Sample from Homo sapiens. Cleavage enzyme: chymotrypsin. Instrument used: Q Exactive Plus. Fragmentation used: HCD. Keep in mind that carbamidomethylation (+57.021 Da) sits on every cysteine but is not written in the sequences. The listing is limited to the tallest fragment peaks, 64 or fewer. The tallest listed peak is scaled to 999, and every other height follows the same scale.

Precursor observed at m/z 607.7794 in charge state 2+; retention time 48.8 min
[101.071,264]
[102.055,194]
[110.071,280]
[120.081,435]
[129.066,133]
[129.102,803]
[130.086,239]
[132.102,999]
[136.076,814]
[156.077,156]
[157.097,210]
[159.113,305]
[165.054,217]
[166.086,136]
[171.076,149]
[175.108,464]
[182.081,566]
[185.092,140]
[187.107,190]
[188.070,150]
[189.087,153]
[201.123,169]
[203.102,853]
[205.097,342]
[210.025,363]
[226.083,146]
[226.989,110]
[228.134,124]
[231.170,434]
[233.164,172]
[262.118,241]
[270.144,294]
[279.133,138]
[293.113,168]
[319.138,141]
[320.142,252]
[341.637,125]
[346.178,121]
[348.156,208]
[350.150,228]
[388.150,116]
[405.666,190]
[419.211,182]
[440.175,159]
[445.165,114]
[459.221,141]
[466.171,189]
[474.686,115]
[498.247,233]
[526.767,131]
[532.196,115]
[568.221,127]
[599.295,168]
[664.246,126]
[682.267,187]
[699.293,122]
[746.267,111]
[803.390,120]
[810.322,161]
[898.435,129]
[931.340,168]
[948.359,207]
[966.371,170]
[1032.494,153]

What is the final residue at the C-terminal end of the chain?
That is leucine or isoleucine (L/I).

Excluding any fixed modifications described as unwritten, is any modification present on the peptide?
None.

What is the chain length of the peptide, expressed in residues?
11 residues long.

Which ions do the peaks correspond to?
| m/z | ion |
|---|---|
| 132.102 | y1 +L |
| 231.170 | y2 +V |
| 203.102 | b2 +TT |
| 568.221 | b5 +YSD |
| 682.267 | b6 +N |
| 810.322 | b7 +Q |
| 185.092 | b2-H2O |
| 348.156 | b3-H2O |
| 966.371 | b9-H2O |
| 175.108 | a2 |
| 445.165 | SDNQ internal |
| 101.071 | Imm-Q |
| 136.076 | Imm-Y |

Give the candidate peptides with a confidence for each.
TTYSDNQSSVL
Certainty: 0.99
Other contenders: none found